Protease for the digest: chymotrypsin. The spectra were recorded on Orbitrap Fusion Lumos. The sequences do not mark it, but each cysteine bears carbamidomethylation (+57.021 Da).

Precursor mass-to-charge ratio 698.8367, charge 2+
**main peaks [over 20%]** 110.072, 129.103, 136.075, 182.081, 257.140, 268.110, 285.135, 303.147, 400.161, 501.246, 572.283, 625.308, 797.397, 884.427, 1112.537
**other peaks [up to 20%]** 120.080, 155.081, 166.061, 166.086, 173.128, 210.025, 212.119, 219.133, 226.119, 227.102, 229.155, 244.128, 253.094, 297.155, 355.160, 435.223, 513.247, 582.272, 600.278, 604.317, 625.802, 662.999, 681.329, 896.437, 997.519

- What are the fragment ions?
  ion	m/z
Imm-H	110.072
Imm-F	120.080
y1	166.086
internal-PQ	226.119
internal-HD	253.094
a2	257.140
b2	285.135
internal-PQA	297.155
y2	303.147
b3	400.161
y4	501.246
b4	513.247
y5	572.283
b5-H2O	582.272
b5	600.278
y11++	625.308
y7	797.397
y8	884.427
b8	896.437
y9	997.519
y10	1112.537

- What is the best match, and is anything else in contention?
  FHDISPQAPTHF (confidence 99%)